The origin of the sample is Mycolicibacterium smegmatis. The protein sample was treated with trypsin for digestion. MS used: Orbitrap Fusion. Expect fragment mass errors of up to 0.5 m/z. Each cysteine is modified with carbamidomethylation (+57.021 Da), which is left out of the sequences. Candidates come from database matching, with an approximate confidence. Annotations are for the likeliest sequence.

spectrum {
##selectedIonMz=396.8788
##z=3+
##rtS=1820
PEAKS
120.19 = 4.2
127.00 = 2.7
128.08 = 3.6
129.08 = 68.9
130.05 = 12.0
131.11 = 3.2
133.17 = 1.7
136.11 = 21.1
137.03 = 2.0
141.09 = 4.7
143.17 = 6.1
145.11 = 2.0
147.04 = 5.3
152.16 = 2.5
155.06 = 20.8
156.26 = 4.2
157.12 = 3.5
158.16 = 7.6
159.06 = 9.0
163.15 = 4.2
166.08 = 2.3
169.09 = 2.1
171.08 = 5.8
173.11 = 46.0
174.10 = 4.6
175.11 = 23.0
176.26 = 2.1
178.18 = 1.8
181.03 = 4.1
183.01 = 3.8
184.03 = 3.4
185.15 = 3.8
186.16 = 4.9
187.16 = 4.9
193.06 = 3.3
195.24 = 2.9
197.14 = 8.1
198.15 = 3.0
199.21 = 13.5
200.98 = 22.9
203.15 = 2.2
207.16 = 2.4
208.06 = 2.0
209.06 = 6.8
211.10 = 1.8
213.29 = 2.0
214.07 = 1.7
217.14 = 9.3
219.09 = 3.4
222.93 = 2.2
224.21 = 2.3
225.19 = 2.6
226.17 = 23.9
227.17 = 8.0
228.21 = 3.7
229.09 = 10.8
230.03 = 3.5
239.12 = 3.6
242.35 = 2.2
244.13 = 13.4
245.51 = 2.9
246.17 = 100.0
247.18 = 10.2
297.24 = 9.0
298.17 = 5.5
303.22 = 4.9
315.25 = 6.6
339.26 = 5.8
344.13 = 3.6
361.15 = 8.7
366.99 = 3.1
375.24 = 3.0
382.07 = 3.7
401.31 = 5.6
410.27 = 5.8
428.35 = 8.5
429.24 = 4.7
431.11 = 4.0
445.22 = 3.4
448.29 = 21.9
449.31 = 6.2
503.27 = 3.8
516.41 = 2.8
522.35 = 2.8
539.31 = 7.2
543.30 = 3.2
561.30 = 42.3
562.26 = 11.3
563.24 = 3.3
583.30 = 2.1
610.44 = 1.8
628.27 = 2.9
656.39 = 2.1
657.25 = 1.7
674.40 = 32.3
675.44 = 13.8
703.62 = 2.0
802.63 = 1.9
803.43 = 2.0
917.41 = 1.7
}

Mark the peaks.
{"175.11": "y1+ +R", "246.17": "y2+ +A", "361.15": "y3+ +D", "448.29": "y4+ +S", "561.30": "y5+ +L", "674.40": "y6+ +L", "917.41": "y8+ +DK", "200.98": "b2+ +AE", "628.27": "b6+", "229.09": "y2-NH3+", "173.11": "a2+", "244.13": "a3+", "449.31": "y4+ isotope", "562.26": "y5+ isotope", "675.44": "y6+ isotope"}

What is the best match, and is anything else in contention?
AEADKLLSDAR, very strong, 99%

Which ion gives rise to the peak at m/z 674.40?
The peak at m/z 674.40 is the ion y6+, which here means the last 6 residues (LLSDAR), charge 1+.

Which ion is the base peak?
The m/z 246.17 peak is y2+, meaning the last 2 residues (AR), charge 1+.

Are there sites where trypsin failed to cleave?
The chain stayed uncut after K5, which makes 1.